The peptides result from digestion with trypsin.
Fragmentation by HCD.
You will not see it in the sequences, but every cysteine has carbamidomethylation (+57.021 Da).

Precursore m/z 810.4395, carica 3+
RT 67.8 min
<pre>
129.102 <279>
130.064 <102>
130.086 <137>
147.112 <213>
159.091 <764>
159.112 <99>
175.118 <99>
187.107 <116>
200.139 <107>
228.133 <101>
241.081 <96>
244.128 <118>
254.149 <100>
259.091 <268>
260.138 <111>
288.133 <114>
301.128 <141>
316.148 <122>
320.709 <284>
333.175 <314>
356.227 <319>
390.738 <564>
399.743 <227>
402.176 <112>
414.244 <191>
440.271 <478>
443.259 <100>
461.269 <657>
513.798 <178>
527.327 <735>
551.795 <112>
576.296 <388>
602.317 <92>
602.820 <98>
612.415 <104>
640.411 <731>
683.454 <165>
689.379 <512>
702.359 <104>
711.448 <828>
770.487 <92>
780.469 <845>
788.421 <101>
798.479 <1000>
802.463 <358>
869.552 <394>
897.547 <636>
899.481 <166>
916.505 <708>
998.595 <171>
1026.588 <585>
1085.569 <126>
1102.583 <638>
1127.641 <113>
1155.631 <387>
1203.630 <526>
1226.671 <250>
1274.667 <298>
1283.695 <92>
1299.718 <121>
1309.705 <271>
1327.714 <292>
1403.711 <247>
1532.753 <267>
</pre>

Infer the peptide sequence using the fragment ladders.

With m/z 810.4395 and charge 3+, the precursor has a neutral mass of 2428.297 Da.

y ladder (C-terminus first), start = water + proton (19.018):
y1 147.112: +128.094 = K
y 333.175: +186.063 = a mass that would fit W, or A + D, or E + G
y 461.269: +128.094 = K
y 576.296: +115.027 = D
y 689.379: +113.083 = L/I
y 802.463: +113.084 = L/I
y 916.505: +114.042 = N
y 1102.583: +186.078 = W
y 1203.630: +101.047 = T
y 1274.667: +71.037 = A
y 1403.711: +129.044 = E
y 1532.753: +129.042 = E
MH+ minus the last y ion: 896.55 = an unassigned stretch

b fragments, read from the N-terminus, starting with one proton (1.007):
b 414.244: +413.237 = an unassigned stretch
b 527.327: +113.083 = L/I
b 640.411: +113.084 = L/I
b 711.448: +71.037 = A
b 798.479: +87.031 = S
b 897.547: +99.068 = V
b 1026.588: +129.041 = E
b 1155.631: +129.043 = E
b 1226.671: +71.040 = A
b 1327.714: +101.043 = T

Together the steps give (413.237 Da)LLASVEEATWNLLDK(186.063 Da)K, with each open stretch written as its mass. Each L may be isoleucine.

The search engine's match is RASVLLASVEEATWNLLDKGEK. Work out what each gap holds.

413.237 Da is RASV, whose residues add up to 413.239.
186.063 Da is GE, whose residues add up to 186.064.
Total: 2428.296 Da calculated, 2428.297 Da from the precursor.

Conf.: firm, 99%
Fragment matches:
mz,ion
129.102,y1-H2O
130.086,y1-NH3
147.112,y1
159.091,imm. W
159.112,internal-SV-CO
187.107,internal-SV
200.139,internal-NL-CO
228.133,internal-NL
241.081,internal-EE-H2O
244.128,internal-DK
259.091,internal-EE
260.138,internal-TW-CO
288.133,internal-TW
301.128,internal-WN
316.148,y3-NH3
320.709,b6^2+
333.175,y3
356.227,b7^2+
390.738,b8-H2O^2+
399.743,b8^2+
402.176,internal-TWN
414.244,b4
440.271,b9-H2O^2+
443.259,y4-H2O
461.269,y4
513.798,b10^2+
527.327,b5
551.795,y9^2+
576.296,y5
602.317,y10^2+
602.820,y10^2+ isotope
612.415,a6
640.411,b6
683.454,a7
689.379,y6
702.359,y12^2+
711.448,b7
770.487,a8
780.469,b8-H2O
798.479,b8
802.463,y7
869.552,a9
897.547,b9
899.481,y8-NH3
916.505,y8
998.595,a10
1026.588,b10
1102.583,y9
1127.641,a11
1155.631,b11
1203.630,y10
1226.671,b12
1274.667,y11
1299.718,a13
1309.705,b13-H2O
1327.714,b13
1403.711,y12
1532.753,y13